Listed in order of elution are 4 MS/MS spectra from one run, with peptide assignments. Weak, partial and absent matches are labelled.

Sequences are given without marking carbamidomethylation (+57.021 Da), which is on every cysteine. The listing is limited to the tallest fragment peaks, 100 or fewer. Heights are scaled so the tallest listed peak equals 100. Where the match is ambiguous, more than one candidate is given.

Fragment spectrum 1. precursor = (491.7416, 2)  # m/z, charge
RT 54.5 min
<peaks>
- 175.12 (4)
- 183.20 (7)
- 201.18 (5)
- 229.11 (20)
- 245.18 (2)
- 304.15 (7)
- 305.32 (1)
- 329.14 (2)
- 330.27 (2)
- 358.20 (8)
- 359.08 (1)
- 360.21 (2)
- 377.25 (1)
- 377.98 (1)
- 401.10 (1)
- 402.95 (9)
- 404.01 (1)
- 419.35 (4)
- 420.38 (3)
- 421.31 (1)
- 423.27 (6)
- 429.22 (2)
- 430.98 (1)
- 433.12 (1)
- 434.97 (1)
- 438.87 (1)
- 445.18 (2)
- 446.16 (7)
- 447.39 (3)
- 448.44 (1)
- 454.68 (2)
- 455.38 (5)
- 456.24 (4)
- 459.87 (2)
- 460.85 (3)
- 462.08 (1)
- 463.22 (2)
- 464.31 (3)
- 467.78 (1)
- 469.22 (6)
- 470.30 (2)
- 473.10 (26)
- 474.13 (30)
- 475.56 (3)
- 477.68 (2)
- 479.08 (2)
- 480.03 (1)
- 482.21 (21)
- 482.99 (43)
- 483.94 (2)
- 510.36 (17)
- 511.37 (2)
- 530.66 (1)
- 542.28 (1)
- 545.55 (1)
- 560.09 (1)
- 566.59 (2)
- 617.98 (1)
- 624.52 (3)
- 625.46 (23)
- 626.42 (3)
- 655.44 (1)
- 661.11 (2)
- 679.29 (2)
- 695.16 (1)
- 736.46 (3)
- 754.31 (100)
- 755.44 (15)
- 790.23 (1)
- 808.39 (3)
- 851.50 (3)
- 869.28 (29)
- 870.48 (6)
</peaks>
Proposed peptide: IDEDSLER[Label:13C(6)], probability 0.99
Molecular formula: C33[13C]6H65N11O18; Precursor neutral mass: 981.469 Da
Fragment ions:
ion	m/z
y3	423.27
y4	510.36
y5	625.46
y6	754.31
y7	869.28
b2	229.11
b3	358.20
b4	473.10
y6-H2O	736.46
y7-H2O	851.50
a2	201.18
precursor-H2O++	482.99
b3 iso1	359.08
y4 iso1	511.37
y5 iso1	626.42
y6 iso1	755.44
y7 iso1	870.48

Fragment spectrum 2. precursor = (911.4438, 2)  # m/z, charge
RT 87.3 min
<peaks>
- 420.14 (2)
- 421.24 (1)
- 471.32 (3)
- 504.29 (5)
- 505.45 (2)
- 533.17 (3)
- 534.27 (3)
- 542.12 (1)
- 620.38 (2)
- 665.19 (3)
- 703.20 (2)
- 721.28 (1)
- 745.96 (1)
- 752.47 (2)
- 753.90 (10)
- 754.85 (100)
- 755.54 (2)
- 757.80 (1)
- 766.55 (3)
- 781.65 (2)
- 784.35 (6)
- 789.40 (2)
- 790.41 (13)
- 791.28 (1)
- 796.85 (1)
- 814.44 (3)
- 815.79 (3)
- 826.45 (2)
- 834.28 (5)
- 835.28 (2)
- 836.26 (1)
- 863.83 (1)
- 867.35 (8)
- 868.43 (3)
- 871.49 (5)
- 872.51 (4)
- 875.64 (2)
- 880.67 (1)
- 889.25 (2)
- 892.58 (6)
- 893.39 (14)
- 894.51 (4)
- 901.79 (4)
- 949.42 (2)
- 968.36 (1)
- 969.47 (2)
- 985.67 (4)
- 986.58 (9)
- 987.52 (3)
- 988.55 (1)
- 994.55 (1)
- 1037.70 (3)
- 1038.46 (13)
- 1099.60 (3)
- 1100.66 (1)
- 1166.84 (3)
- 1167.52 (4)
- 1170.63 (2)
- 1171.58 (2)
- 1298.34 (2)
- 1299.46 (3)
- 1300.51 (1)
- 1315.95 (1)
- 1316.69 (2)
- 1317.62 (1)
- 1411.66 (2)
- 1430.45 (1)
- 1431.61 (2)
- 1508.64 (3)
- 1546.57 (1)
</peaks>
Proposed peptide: EIAPPFEPDSLTQDEK[Label:13C(6)], probability 0.90
Molecular formula: C74[13C]6H122N18O30; Precursor neutral mass: 1820.873 Da
Fragment ions:
ion	m/z
y7	826.45
y8++	471.32
y9	1038.46
y10	1167.52
y12	1411.66
y13	1508.64
y13++	754.85
y14++	790.41
b7	784.35

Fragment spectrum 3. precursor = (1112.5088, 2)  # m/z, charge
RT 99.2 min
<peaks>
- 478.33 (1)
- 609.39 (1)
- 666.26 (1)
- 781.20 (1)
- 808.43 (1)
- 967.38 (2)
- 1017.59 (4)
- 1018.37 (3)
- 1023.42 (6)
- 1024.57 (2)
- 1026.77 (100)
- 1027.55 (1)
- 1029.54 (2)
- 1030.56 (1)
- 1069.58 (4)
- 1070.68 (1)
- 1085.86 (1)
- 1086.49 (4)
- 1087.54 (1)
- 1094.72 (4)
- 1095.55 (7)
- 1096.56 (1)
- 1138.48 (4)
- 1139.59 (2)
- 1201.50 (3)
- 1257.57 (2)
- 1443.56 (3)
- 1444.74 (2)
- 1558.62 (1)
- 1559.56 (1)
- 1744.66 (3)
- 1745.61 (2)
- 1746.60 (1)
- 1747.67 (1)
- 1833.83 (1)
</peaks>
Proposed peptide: GDPPIGEDWLDSQSNESPFK[Label:13C(6)], probability 0.90
Molecular formula: C91[13C]6H140N24O36; Precursor neutral mass: 2223.003 Da
Fragment ions:
ion	m/z
y9	1029.54
y12	1443.56
y15	1744.66
y18++	1026.77
b7	666.26
b9	967.38
y18-H2O++	1017.59
y9 iso1	1030.56
y12 iso1	1444.74
y15 iso1	1745.61

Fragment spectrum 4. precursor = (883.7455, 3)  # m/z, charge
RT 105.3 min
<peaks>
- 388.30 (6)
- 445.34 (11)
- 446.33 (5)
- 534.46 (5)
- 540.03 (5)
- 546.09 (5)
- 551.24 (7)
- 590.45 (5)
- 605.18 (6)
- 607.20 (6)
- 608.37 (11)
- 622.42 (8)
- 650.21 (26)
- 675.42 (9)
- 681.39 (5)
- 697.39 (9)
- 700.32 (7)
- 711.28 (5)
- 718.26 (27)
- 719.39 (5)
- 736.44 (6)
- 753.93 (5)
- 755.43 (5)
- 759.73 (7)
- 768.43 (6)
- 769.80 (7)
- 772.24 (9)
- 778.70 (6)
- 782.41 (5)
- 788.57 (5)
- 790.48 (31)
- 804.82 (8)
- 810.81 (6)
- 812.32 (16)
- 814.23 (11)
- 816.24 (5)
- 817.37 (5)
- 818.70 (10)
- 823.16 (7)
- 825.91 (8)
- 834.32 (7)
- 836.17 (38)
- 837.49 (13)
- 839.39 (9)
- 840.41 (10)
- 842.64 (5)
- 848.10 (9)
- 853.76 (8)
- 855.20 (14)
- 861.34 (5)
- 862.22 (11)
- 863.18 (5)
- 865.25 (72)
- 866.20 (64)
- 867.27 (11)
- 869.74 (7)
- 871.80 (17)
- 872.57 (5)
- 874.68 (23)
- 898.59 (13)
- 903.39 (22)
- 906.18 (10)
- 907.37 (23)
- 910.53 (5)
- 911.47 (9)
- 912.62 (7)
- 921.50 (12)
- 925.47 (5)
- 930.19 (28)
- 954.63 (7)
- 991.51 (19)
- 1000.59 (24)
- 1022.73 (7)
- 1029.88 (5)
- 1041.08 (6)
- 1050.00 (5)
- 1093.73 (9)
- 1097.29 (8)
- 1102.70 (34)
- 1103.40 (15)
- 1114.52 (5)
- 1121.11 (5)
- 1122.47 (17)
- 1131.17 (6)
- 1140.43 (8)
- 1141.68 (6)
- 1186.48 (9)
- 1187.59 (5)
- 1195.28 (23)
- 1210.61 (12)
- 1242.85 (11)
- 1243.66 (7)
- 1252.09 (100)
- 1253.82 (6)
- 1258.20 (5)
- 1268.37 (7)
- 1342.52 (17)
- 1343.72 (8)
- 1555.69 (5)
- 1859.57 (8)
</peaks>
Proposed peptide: CQDFVWGPDSNSYALIDETGQIK[Label:13C(6)], probability 0.80; alternatively something else, probability 0.20
Precursor neutral mass: 2648.215 Da
Fragment ions:
ion	m/z
y6	681.39
y9	1022.73
y10	1093.73
y17++	907.37
y18++	1000.59
b4	551.24
b5	650.21
b6	836.17
b12++	697.39
b14++	814.23
y17-H2O++	898.59
y18-H2O++	991.51

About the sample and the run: The sample under study is from Saccharomyces cerevisiae. Recorded for this sample: run type: fraction series; material: mother cells; time: one synchronized cell cycle from virgin G1 cells; fraction: 1. Cleavage enzyme: trypsin. The data come from LTQ Orbitrap. The fragment scans are low resolution (about ±0.5 m/z).